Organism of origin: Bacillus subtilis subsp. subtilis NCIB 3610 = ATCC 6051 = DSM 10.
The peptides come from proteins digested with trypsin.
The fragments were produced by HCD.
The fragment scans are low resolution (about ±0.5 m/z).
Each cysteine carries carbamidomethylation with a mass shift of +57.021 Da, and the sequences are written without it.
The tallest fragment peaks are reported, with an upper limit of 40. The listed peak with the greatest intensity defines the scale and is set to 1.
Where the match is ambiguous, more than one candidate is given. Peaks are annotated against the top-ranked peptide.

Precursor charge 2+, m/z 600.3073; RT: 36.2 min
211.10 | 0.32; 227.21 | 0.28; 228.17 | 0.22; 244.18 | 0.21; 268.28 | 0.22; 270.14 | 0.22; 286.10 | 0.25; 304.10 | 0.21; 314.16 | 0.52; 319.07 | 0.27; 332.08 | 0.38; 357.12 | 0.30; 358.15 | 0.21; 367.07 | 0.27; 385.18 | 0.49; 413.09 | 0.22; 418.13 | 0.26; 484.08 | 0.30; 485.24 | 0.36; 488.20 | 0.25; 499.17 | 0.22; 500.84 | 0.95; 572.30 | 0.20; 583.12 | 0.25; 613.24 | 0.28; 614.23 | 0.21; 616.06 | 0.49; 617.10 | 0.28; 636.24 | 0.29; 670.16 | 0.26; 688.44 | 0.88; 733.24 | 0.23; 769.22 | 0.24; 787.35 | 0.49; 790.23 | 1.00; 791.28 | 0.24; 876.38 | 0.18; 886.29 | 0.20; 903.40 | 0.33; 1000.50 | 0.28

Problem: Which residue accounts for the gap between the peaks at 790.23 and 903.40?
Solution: Gap of 113.17 observed, consistent with residue mass 113.08 for leucine or isoleucine (L/I).

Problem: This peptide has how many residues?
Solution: Peptide length = 12 residues.

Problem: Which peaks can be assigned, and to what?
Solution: 319.07 [y3], 418.13 [y4], 733.24 [y6], 367.07 [y6^2], 790.23 [y7], 903.40 [y8], 1000.50 [y9], 500.84 [y9^2], 791.28 [y7+i]

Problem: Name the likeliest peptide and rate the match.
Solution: AGAPIGWEVGDK 0.99

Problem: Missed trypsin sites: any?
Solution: Count: 0.

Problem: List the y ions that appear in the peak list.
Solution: y3, y4, y6, y7, y8 and y9.

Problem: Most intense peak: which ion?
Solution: The peak at m/z 790.23 is the ion y7, which here means the last 7 residues (GWEVGDK), charge 1+.